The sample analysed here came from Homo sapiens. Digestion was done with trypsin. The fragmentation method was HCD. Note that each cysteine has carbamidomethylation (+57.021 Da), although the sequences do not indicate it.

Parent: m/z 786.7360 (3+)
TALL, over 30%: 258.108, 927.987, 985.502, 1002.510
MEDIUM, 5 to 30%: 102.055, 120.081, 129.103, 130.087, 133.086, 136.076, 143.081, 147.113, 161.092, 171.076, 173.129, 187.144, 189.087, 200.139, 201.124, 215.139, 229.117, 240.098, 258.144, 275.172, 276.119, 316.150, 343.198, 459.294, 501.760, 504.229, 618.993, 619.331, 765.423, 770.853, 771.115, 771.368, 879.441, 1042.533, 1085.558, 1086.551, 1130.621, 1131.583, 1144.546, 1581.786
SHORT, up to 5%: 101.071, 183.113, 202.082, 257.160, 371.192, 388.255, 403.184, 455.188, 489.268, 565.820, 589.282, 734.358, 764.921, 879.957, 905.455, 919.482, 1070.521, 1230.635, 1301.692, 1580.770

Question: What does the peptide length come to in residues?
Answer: Residue count: 21.

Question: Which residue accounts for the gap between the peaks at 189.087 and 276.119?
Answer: They sit 87.032 apart, and that matches serine (S) (residue mass 87.032).

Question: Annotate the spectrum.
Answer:
147.113 → y1 +K
275.172 → y2 +Q
388.255 → y3 +I
459.294 → y4 +A
764.921 → y13(2+)
927.987 → y16(2+) +PND
985.502 → y17(2+) +D
1085.558 → y19(2+) +SL
189.087 → b2 +TS
276.119 → b3 +S
504.229 → b5 +LD
129.103 → y1-H2O
130.087 → y1-NH3
257.160 → y2-H2O
258.144 → y2-NH3
171.076 → b2-H2O
258.108 → b3-H2O
371.192 → b4-H2O
161.092 → a2
173.129 → SL-CO internal
183.113 → SL-H2O internal
201.124 → SL internal
229.117 → LD internal
316.150 → SLD internal
403.184 → SSLD internal
455.188 → PNDQ internal
101.071 → Imm-Q

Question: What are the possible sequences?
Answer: TSSLDPNDQVAMGRQWLAIQK
Probability correct: 99%

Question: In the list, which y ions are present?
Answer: y1, y2, y3, y4, y13, y16, y17 and y19.

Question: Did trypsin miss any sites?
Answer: 1 found, after R14.